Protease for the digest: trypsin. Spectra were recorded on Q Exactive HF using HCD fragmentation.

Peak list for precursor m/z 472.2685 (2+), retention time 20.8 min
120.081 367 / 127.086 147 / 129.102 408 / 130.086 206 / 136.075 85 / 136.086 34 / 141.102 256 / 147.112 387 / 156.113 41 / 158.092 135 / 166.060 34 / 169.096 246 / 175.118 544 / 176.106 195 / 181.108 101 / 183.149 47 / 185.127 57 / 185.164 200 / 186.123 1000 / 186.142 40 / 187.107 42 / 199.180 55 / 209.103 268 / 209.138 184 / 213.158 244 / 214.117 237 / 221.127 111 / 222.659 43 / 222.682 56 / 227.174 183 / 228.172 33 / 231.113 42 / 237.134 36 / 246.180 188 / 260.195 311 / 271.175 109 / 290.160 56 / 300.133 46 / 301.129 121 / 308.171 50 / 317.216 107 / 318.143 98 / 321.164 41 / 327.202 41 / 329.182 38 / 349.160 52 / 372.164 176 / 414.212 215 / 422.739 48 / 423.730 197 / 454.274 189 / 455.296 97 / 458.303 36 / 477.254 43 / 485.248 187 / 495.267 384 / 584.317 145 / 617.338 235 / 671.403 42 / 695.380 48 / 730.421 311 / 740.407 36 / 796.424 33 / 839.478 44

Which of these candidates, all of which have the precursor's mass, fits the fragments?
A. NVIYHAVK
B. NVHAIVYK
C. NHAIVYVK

A fits best. Matched b and y ions stand at 8 for A, 3 for B and 2 for C.

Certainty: very high
Fragment annotation:
* 186.123 = a2
* 129.102 = y1-18
* 147.112 = y1
* 730.421 = y6
* 214.117 = b2
* 617.338 = y5
* 414.212 = internal IYH
* 130.086 = y1-17
* 454.274 = y4
* 246.180 = y2
* 485.248 = internal IYHA
* 372.164 = internal YHA
* 317.216 = y3
* 136.075 = Y immonium
* 308.171 = internal HAV
* 327.202 = b3
* 228.172 = y2-18